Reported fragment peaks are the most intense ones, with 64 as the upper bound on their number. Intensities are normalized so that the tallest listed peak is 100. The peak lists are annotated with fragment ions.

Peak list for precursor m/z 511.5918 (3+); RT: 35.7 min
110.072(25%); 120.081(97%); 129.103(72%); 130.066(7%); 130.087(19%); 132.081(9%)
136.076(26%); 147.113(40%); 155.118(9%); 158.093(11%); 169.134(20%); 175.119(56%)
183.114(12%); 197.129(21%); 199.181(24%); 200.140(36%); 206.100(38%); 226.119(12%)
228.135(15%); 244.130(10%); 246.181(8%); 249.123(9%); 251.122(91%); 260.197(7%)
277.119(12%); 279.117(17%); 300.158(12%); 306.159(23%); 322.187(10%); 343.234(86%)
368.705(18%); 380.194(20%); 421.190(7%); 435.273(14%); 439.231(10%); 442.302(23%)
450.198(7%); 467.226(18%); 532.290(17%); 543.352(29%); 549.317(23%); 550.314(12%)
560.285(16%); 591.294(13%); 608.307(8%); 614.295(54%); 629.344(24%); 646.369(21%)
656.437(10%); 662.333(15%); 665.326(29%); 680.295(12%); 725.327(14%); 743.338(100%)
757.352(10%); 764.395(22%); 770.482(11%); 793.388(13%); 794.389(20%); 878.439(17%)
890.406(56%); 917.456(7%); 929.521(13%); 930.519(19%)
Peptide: unidentified
Precursor neutral mass: 1531.754 Da

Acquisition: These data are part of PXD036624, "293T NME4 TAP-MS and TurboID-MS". Sample source (organism): Homo sapiens. The sample: strain: HEK293T; material: cells; treatment: bait: NME4. Cleavage enzyme: trypsin. MS2 spectra: HCD, acquired on Q Exactive HF.